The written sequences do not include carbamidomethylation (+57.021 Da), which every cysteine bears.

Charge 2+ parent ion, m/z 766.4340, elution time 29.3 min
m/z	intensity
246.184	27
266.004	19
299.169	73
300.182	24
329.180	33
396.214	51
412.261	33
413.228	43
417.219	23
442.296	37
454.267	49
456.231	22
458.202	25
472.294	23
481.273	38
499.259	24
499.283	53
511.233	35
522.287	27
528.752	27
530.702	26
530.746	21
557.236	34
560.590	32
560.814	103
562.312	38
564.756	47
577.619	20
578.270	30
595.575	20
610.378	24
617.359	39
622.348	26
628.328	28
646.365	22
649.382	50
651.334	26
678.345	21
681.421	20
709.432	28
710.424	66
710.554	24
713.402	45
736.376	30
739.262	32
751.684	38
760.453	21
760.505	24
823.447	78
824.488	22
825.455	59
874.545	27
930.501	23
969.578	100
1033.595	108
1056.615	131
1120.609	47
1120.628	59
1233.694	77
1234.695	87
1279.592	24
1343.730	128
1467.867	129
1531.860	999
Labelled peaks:
246.184	y2 +VK
442.296	y4 +PV
823.447	y7 +PHM(+15.99)
1033.595	y9 +PL
1120.609	y10 +S
560.814	y10²⁺
1233.694	y11 +I
617.359	y11²⁺
299.169	b3 +AVQ
412.261	b4 +I
499.283	b5 +S
709.432	b7 +PL
1056.615	y10-CH4SO
1343.730	y12-H2O
481.273	b5-H2O
1531.860	parent
329.180	int. QIS
1234.695	y11+i
Rank 1: AVQISPLPHM(+15.99)PVVK
Match confidence: 90%
Molecular formula: C70H118N18O18S | Calculated monoisotopic mass: 1530.8592 Da | Precursor error: -3.8 ppm | Share of listed intensity explained: 57% | Bond coverage: 6 of 13 | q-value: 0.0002 | Species: Caulobacter vibrioides | Order not fixed by the main ion series: A1-Q3, P6-L7, P8-M10, P11-V12, V13-K14

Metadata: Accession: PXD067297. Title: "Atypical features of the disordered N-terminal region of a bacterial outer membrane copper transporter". Species: Caulobacter vibrioides NA1000. The sample: strain: NA1000; medium: PYE. Protease: trypsin. Spectrometer: timsTOF Pro.